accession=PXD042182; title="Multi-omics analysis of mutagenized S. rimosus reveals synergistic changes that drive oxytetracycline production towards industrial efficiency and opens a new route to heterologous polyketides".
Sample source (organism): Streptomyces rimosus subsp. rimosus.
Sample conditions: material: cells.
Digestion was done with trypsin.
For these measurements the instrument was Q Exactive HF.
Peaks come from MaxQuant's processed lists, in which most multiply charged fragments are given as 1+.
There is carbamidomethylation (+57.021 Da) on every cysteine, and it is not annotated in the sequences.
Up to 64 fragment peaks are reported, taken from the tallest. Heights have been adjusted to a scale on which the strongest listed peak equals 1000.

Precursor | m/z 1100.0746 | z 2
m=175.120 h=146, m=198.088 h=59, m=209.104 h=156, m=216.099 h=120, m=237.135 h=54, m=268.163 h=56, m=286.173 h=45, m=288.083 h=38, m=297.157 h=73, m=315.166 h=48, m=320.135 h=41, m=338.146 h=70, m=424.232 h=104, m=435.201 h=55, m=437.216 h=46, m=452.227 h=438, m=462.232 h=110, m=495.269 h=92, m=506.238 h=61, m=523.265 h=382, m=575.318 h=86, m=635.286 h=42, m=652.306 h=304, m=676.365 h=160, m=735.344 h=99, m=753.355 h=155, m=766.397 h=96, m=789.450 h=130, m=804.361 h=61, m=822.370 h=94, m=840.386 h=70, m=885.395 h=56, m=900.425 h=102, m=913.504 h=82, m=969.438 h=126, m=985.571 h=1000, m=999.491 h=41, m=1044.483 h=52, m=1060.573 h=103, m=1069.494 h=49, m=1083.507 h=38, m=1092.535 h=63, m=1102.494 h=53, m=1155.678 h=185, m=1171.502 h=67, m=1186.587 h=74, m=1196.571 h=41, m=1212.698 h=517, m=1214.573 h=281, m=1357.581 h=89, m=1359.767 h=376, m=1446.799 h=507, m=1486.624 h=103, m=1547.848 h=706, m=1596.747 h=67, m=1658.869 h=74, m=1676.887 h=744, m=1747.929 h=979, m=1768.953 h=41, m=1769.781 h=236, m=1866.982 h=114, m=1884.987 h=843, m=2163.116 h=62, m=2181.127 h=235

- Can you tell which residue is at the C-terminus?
  Residue: arginine (R).

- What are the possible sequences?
  NTVHAETSFGGIPVLTLGTER
How sure: confident, 99%
Also possible: n/a

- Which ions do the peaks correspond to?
  y9 985.57, y17 1747.93, y18 1884.99, y16 1676.89, y15 1547.85, y12 1212.70, y14 1446.80, b4 452.23, b5 523.27, y13 1359.77, b6 652.31, b12 1214.57, y11 1155.68, y6 676.37, internal-HA 209.10, b7 753.36, y1 175.12, y7 789.45, b9-18 969.44, b2 216.10, y18-18 1866.98, y4 462.23, a4 424.23, b7-18 735.34, b8-18 822.37, a5 495.27, y5 575.32, a12 1186.59, y16-18 1658.87, b3-18 297.16, b8 840.39, internal-HAE 338.15, b5-17 506.24, b2-18 198.09, b4-17 435.20, internal-VH 237.14, b10 1044.48, b3 315.17, internal-VHAE 437.22, b6-17 635.29, internal-HAE-18 320.14, b12-18 1196.57

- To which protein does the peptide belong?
  Calcineurin-like phosphoesterase (SRIMR7_00745, A0ABY3YSV6), residues 149 to 169.

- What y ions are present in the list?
  y1, y4, y5, y6, y7, y9, y11, y12, y13, y14, y15, y16, y17 and y18.

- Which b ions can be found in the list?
  b2, b3, b4, b5, b6, b7, b8, b10 and b12.